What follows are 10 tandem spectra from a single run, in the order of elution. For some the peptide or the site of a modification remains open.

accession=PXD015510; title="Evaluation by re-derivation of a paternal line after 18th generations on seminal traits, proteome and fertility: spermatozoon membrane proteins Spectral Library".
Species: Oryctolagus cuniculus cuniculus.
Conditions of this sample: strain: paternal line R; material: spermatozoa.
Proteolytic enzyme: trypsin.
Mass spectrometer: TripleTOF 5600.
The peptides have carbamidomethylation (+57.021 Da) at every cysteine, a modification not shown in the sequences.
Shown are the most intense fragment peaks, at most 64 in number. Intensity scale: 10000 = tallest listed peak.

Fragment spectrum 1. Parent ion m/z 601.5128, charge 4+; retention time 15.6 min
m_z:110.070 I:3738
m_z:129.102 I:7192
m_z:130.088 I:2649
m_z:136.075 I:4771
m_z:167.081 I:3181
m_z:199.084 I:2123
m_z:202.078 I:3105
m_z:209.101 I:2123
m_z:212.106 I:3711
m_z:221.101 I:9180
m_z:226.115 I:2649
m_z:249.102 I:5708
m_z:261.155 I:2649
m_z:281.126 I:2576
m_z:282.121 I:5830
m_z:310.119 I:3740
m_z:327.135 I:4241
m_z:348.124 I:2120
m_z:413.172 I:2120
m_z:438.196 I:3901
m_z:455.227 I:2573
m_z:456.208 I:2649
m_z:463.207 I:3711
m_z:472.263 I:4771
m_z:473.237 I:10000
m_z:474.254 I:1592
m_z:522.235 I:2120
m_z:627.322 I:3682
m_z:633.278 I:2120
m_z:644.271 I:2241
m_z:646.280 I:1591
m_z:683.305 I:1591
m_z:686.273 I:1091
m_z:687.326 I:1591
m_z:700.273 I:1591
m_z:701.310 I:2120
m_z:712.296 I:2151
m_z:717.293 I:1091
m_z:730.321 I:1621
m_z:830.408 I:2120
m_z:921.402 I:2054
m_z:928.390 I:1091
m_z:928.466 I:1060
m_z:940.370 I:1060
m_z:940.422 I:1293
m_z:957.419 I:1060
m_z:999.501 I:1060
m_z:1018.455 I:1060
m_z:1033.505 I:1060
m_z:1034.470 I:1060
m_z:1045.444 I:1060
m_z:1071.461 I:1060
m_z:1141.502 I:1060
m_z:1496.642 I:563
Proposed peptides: no peptide assigned
Measured neutral mass: 2402.022 Da

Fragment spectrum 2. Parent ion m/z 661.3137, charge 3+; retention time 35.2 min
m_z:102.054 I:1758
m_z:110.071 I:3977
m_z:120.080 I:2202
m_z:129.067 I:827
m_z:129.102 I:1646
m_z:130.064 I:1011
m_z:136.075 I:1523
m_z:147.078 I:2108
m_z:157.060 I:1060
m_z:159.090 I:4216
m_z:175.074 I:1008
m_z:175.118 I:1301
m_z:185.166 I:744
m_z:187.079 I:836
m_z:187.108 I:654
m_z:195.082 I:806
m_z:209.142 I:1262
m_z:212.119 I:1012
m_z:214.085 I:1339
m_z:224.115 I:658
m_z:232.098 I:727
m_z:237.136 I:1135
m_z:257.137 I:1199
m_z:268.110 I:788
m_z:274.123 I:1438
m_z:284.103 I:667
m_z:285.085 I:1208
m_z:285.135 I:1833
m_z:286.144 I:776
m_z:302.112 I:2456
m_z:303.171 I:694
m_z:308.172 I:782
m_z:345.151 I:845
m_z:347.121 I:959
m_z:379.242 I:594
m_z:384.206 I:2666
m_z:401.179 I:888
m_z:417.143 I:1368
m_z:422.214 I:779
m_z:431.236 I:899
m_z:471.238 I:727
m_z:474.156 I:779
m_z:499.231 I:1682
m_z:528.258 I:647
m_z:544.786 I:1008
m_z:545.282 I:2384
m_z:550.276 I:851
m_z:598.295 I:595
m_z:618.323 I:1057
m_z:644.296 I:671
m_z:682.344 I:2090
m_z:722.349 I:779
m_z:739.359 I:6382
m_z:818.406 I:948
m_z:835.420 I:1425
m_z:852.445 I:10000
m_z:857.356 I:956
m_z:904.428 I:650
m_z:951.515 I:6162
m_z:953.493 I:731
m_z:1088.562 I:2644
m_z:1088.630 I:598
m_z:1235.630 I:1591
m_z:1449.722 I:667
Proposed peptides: unknown
Measured neutral mass: 1980.919 Da

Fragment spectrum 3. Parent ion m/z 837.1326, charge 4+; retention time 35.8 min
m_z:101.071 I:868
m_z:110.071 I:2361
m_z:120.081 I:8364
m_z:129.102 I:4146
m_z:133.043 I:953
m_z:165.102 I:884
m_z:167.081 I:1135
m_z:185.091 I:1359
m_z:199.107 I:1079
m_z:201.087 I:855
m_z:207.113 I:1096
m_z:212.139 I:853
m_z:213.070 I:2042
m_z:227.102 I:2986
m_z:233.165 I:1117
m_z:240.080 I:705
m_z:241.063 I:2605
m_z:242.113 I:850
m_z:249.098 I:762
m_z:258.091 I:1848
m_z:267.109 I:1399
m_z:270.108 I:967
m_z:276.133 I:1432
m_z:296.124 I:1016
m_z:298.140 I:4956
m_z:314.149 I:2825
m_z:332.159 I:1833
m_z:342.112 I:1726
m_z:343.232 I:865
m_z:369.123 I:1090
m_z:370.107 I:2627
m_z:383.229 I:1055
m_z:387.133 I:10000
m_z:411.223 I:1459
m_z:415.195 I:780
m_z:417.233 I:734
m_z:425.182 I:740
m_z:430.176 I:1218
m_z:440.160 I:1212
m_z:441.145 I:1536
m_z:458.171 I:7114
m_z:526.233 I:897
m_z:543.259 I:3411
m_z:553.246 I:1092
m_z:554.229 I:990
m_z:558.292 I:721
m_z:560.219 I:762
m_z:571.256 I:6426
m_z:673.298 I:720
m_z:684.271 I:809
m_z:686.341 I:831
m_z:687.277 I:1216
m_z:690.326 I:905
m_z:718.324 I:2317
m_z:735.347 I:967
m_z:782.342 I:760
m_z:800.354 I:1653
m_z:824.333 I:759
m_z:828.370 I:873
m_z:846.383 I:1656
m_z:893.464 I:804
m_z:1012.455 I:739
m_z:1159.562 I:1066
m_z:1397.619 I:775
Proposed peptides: no confident match
Measured neutral mass: 3344.501 Da

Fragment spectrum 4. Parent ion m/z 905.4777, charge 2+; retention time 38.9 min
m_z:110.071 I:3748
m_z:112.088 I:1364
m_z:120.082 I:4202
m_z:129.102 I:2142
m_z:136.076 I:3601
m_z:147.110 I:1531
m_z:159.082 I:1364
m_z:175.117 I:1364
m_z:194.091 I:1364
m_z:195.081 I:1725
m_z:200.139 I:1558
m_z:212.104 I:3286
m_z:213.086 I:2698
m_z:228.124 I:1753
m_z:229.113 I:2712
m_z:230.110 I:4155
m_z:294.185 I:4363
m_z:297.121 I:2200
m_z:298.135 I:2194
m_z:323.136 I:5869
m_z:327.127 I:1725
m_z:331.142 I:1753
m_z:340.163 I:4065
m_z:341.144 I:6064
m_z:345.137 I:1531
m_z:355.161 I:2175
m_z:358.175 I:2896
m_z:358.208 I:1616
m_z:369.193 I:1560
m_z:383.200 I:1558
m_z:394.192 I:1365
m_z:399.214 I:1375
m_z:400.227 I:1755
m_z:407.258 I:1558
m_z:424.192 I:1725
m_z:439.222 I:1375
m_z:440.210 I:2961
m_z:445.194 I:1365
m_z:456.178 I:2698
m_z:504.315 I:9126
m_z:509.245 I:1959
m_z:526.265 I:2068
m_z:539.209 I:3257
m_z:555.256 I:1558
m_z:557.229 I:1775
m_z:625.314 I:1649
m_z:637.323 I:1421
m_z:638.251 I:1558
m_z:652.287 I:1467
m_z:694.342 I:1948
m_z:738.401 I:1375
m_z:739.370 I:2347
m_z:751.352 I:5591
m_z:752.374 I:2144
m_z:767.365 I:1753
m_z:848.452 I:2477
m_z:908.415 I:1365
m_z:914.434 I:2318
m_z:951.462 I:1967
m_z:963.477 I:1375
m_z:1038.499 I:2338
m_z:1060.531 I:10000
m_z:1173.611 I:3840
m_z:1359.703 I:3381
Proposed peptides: none found
Measured neutral mass: 1808.941 Da

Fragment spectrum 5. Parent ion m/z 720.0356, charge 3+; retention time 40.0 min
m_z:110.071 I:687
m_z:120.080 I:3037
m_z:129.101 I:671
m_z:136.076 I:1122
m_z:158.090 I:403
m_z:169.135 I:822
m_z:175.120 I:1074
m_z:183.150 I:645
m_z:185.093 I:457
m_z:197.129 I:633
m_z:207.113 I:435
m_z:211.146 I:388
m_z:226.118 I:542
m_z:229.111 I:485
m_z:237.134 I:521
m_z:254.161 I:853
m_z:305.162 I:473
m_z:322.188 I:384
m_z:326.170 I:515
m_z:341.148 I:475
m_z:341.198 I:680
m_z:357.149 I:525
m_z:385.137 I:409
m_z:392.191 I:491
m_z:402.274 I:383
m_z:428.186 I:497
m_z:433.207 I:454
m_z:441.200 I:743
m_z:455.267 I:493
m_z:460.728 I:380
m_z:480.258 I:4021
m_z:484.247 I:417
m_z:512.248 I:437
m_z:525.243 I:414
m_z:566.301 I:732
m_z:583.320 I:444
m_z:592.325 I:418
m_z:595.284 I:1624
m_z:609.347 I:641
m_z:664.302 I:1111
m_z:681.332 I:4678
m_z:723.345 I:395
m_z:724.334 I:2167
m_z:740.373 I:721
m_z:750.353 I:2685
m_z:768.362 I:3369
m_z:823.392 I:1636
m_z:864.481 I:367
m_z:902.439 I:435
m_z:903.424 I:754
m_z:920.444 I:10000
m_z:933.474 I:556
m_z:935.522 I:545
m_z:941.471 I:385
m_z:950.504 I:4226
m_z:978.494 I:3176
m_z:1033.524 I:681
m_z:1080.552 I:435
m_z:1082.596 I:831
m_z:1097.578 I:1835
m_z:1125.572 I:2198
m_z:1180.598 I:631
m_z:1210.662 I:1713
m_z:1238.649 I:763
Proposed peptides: no peptide assigned
Measured neutral mass: 2157.085 Da

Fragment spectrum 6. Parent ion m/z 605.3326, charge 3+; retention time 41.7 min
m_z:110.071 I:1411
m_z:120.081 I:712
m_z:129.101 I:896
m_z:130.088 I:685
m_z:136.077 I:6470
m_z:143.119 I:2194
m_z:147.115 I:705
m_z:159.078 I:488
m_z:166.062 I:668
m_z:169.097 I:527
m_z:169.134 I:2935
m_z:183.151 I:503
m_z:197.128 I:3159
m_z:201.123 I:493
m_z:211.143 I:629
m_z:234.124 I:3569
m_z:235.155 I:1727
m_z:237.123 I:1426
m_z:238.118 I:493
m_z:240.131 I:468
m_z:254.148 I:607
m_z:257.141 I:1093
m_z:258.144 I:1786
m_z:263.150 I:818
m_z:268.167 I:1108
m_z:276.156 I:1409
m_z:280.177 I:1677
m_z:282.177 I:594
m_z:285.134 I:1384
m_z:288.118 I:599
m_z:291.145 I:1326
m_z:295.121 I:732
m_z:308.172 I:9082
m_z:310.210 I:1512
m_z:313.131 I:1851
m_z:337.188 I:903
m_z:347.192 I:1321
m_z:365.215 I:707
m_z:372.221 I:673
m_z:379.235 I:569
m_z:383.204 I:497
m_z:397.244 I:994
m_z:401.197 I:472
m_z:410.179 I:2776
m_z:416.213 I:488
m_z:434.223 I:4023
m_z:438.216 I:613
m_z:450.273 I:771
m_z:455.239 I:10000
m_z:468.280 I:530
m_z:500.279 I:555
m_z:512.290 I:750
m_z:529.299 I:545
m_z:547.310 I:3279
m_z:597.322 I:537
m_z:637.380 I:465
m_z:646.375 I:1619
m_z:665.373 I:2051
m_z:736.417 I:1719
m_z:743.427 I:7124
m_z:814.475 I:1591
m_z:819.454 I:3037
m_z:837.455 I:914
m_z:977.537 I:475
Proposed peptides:
1. LPAAPQDPARALPSGAGPK: long shot
Measured neutral mass: 1812.976 Da
Peak identities: y1-H2O at 129.101; y1-NH3 at 130.088; y1 at 147.115; a2 at 183.151; b2 at 211.143; b3 at 282.177; y4 at 372.221; b5 at 450.273; y10-H2O 2+ at 468.280; b10-H2O 2+ at 500.279

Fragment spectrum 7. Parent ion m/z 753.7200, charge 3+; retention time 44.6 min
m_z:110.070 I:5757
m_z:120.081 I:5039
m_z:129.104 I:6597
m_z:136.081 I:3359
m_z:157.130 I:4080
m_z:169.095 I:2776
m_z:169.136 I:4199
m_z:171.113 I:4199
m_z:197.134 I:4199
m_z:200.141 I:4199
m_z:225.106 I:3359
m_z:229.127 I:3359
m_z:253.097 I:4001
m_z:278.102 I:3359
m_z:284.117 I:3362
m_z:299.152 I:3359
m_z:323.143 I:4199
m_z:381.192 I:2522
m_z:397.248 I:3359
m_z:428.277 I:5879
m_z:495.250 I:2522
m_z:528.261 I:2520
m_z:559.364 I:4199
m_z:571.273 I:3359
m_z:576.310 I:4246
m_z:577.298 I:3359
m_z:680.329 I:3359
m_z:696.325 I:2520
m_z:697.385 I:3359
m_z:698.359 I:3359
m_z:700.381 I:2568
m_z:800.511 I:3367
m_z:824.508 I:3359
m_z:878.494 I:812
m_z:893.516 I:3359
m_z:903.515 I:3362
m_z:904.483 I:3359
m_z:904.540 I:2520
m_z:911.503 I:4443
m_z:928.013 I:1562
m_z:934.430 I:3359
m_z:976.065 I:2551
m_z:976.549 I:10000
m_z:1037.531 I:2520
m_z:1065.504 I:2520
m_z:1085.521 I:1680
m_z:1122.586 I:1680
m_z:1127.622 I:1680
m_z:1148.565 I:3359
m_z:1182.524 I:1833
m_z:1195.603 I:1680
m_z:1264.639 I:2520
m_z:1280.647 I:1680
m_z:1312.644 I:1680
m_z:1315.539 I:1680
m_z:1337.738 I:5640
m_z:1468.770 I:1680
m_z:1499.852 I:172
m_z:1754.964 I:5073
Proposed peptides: unknown
Measured neutral mass: 2258.138 Da

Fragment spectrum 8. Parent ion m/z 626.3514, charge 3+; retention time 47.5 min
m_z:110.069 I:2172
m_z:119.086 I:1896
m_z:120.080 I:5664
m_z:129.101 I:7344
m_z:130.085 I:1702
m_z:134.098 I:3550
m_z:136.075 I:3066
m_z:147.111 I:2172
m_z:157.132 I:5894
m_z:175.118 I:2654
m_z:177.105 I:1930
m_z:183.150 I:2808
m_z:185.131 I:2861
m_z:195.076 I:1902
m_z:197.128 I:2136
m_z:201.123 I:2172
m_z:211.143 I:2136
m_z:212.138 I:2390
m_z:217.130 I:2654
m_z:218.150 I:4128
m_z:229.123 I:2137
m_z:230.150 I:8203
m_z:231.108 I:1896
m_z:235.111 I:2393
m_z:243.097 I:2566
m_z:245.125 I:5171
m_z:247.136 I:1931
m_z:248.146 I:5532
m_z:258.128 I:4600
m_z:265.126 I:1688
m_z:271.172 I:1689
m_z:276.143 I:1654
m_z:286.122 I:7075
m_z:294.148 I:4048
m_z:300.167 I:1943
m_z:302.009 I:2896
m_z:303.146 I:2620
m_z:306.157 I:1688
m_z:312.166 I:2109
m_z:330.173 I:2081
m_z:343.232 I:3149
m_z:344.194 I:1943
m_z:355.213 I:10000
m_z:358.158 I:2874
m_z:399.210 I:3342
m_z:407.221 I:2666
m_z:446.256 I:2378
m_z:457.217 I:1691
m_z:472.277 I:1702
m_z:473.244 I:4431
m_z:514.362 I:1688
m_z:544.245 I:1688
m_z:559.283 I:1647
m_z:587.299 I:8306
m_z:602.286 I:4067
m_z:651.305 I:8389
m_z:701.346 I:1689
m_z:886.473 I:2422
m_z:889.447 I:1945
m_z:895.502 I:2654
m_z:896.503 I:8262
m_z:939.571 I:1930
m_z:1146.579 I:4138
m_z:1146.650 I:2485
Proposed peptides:
1. ALIGFTKPFVEEVIDAK: likely
Measured neutral mass: 1876.032 Da
Peak identities: imm(F) at 120.080; y1-H2O at 129.101; y1-NH3 at 130.085; y1 at 147.111; a2 at 157.132; b2 at 185.131; y2-NH3 at 201.123; y2 at 218.150; y4 at 446.256

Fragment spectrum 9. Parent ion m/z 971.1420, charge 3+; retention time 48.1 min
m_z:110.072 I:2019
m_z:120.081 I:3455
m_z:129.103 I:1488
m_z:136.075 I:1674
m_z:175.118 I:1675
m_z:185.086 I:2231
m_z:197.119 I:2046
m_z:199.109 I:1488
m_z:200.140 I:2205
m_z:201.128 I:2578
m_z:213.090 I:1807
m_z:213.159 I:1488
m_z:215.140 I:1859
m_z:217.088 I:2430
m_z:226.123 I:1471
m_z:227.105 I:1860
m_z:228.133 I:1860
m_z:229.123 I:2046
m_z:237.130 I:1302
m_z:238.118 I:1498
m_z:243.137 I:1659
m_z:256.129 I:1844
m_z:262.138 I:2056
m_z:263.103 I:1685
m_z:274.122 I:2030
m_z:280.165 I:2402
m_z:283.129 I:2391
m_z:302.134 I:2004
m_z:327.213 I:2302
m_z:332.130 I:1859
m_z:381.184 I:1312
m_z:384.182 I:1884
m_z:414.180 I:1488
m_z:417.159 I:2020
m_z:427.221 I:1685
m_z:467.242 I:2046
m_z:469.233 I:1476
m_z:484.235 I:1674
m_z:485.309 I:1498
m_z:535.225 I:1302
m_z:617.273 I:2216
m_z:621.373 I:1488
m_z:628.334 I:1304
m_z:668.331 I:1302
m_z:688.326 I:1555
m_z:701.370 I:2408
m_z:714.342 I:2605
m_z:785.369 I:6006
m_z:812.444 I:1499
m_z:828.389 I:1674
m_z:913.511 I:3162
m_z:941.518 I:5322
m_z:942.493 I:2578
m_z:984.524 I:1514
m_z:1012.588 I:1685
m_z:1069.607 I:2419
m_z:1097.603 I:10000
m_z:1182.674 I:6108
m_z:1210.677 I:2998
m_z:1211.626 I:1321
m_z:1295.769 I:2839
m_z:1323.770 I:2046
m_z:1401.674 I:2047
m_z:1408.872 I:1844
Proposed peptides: no peptide assigned
Measured neutral mass: 2910.404 Da

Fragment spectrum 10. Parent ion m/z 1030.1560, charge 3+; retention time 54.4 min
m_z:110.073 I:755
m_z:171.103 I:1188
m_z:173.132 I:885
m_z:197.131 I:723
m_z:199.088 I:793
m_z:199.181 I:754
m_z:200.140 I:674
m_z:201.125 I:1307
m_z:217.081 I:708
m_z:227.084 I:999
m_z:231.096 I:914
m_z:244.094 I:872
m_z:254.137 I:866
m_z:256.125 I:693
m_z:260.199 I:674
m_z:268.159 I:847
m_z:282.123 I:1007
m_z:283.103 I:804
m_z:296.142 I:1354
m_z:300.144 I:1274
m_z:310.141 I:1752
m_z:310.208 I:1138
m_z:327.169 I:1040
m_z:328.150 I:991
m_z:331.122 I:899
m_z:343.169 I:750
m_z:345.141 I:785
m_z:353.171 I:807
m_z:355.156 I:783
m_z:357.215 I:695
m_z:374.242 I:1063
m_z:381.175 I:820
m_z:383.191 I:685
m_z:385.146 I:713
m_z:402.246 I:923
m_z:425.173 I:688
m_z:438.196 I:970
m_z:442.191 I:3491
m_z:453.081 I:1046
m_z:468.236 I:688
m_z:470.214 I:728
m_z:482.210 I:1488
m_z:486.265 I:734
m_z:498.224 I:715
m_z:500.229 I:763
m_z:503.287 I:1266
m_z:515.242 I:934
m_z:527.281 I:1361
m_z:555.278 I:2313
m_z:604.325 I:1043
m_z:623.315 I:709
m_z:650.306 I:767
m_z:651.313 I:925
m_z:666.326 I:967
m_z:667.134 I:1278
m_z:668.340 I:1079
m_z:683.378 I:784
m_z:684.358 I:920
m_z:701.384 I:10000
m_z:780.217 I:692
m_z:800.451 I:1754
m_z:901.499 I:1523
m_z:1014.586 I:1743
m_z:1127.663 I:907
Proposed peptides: none found
Measured neutral mass: 3087.446 Da